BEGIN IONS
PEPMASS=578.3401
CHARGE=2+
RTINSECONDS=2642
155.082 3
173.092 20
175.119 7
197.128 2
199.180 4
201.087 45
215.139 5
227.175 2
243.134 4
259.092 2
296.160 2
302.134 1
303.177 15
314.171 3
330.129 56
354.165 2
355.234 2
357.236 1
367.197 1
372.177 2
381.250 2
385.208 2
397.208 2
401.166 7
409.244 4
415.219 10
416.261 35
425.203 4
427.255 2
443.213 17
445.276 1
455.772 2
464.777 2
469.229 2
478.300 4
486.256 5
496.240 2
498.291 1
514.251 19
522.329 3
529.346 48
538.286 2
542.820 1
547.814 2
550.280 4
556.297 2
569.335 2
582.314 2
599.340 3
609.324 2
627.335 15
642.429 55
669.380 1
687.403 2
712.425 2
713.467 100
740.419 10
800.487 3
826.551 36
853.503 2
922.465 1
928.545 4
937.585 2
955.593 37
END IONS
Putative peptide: AEEIALLIQR [very strong, 99%]
Modifications: none
Calculated mass: 1154.6659 Da
Share of listed intensity explained: 91%
Bonds covered: 9 of 9
Precursor neutral mass: 1154.666 Da
Assigned peaks: a2+ (173.092) | y1+ (175.119) | LL-CO internal (199.180) | b2+ (201.087) | EI-CO internal (215.139) | LL internal (227.175) | EI internal (243.134) | EE internal (259.092) | EIA-H2O internal (296.160) | a3+ (302.134) | y2+ (303.177) | EIA internal (314.171) | b3+ (330.129) | EEI-H2O internal (354.165) | LIQ internal (355.234) | y6++ (357.236) | EEI internal (372.177) | a4+ (415.219) | y3+ (416.261) | b4-H2O+ (425.203) | EIAL internal (427.255) | b4+ (443.213) | y8++ (478.300) | a5+ (486.256) | b5-H2O+ (496.240) | b5+ (514.251) | y4+ (529.346) | y9++ (542.820) | p-H2O++ (569.335) | a6+ (599.340) | b6-H2O+ (609.324) | b6+ (627.335) | y5+ (642.429) | a7+ (712.425) | y6+ (713.467) | b7+ (740.419) | y7+ (826.551) | b8+ (853.503) | y8-H2O+ (937.585) | y8+ (955.593)

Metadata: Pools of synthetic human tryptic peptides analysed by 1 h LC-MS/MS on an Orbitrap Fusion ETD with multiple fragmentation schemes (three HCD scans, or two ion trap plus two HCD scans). Sample conditions: run type: standard. Precursors were fragmented using HCD. Sample: chemically synthesised peptides.